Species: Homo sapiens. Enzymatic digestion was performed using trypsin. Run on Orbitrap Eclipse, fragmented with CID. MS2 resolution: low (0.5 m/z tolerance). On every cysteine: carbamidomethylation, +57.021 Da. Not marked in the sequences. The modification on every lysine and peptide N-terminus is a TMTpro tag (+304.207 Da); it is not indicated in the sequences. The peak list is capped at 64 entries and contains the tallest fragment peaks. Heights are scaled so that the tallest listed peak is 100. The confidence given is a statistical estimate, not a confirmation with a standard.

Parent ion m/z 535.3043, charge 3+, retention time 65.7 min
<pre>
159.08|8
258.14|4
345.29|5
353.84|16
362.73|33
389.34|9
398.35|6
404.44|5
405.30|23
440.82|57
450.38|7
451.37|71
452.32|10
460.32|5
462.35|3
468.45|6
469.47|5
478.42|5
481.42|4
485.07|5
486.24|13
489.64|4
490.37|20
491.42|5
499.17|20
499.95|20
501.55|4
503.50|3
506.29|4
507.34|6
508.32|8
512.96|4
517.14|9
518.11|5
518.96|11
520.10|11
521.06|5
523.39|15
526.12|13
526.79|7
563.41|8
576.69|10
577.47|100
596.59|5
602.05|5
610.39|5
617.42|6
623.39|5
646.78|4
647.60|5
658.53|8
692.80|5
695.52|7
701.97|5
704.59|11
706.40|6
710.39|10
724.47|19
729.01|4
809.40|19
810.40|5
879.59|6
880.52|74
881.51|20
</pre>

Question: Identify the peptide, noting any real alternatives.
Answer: {"FEEVAWSK": 0.99}

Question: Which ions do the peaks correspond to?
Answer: 159.08 (W immonium), 362.73 (y3++), 389.34 (y4-H2O++), 398.35 (y4++), 405.30 (b4++), 440.82 (b5++), 451.37 (y1), 563.41 (b2-H2O), 577.47 (b7++), 710.39 (b3), 724.47 (y3), 809.40 (b4), 810.40 (b4 isotope), 880.52 (b5), 881.51 (b5 isotope)

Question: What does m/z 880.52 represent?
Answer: That peak, m/z 880.52, is b5: the first 5 residues (FEEVA), charge 1+.

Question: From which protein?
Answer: Neuroligin-3 (NLGN3, Q9NZ94), residues 588 to 595 (shared; other genes: 2).

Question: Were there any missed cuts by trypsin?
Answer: The peptide contains none.